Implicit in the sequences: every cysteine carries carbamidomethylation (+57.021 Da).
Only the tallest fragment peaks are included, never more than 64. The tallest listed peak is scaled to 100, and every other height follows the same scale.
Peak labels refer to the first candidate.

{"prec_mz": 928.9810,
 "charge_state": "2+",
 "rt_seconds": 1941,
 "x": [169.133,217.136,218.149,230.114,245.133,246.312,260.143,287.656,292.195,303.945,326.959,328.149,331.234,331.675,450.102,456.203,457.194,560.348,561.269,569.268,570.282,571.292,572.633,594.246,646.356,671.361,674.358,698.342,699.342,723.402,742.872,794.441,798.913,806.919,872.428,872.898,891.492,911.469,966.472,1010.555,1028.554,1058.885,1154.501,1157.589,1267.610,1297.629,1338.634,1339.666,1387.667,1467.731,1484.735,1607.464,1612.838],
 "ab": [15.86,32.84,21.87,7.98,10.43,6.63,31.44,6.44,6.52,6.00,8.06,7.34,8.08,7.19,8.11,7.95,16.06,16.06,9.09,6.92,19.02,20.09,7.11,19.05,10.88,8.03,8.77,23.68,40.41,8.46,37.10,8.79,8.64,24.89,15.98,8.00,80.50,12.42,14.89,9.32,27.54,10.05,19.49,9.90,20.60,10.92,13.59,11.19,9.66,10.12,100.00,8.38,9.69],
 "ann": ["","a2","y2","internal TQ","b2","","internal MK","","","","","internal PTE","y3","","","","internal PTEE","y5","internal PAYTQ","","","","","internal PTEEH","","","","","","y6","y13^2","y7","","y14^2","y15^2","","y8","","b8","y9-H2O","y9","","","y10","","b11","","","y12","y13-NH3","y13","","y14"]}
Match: IMKPTEEHPAYTQIAK
How sure: 0.99
Chemical formula: C83H133N21O25S
Monoisotopic mass: 1855.9502 Da
Mass error: -1.5 ppm
Explained intensity: 63%
Bonds covered: 12 of 15
Source protein: Secretory carrier-associated membrane protein 1 (SCAMP1, O15126)
Location: 63-78
Observed mass: 1855.947 Da
Peptide ends: one end was not made by the enzyme
Stretches of unproven order: T5-E6, T12-Q13, A15-K16

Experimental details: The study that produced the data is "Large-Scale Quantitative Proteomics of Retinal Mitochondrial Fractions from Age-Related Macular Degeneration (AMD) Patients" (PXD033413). Species of origin: Homo sapiens. Recorded for this sample: material: retinal pigment epithelium, organelle-enriched fraction; clinical group: early AMD (Minnesota Grading System stage 2). Proteolytic enzyme: trypsin. MS instrument: Orbitrap Fusion Lumos.